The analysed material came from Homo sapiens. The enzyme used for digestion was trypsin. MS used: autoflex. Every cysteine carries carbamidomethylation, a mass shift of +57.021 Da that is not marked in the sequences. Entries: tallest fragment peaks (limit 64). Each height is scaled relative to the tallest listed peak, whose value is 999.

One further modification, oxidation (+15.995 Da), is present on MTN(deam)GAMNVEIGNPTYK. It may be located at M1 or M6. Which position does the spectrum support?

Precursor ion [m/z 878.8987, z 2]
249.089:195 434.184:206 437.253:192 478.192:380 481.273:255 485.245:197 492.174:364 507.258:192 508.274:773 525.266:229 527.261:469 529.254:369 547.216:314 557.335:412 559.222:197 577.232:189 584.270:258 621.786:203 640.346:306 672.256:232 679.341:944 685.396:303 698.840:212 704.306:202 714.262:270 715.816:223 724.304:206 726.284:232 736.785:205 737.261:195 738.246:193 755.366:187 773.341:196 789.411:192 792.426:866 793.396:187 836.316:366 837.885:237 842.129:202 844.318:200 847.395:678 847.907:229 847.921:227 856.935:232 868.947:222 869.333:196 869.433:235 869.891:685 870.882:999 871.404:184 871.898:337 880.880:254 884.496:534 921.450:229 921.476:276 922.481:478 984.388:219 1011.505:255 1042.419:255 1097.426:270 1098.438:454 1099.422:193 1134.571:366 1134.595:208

b2 at 249.089 and b5 at 492.174 can be matched with the modification on M1, but not with it on M6. With the modification at M1, the peptide reads M(ox)TN(deam)GAMNVEIGNPTYK.

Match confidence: fairly confident, 95%
Interpreted peaks:
- b2, 249.089
- b5, 492.174
- y4, 508.274
- y6, 679.341
- b7, 737.261
- y7, 792.426
- b8, 836.316
- parent-H2O++, 869.891
- y8, 921.476
- y10, 1134.571